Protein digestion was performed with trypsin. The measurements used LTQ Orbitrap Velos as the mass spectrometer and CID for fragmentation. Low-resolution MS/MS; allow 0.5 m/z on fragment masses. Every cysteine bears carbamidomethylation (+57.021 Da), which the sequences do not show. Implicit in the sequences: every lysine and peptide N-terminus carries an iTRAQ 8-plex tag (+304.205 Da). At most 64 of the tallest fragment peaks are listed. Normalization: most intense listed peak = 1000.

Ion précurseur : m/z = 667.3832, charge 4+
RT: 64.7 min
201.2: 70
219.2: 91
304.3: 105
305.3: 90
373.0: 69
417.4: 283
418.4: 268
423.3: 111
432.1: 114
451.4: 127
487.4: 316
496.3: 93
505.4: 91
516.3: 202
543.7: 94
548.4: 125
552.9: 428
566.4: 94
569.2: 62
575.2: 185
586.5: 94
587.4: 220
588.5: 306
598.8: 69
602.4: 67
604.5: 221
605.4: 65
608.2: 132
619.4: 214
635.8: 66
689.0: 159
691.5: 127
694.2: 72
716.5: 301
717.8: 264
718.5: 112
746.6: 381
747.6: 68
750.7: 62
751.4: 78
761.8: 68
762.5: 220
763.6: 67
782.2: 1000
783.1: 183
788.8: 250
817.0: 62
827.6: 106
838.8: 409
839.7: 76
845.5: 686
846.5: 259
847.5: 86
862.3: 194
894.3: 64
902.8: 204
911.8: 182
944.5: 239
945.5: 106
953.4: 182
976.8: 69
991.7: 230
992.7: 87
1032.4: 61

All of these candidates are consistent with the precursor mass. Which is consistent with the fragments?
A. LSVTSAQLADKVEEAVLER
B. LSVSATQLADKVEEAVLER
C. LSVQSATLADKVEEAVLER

Choice B (LSVSATQLADKVEEAVLER). Per candidate, the matched b and y ions number 22 for A, 26 for B and 20 for C.

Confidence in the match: 0.99
Fragment matches:
  304.3 y2
  417.4 y3
  423.3 y7^2
  487.4 b2-18
  505.4 b2
  516.3 y4
  552.9 b8^2
  586.5 b3-18
  587.4 y5
  588.5 b9^2
  604.5 b3
  605.4 b3+i
  635.8 y14^3
  689.0 y9^2
  691.5 b4
  716.5 y6
  746.6 y10^2
  762.5 b5
  763.6 b5+i
  782.2 y11^2
  838.8 y12^2
  845.5 y7
  846.5 y7+i
  862.3 b11^2
  902.8 y13^2 or b12-18^2
  911.8 b12^2
  944.5 y8
  945.5 y8+i
  953.4 y14^2
  991.7 b7
  992.7 b7+i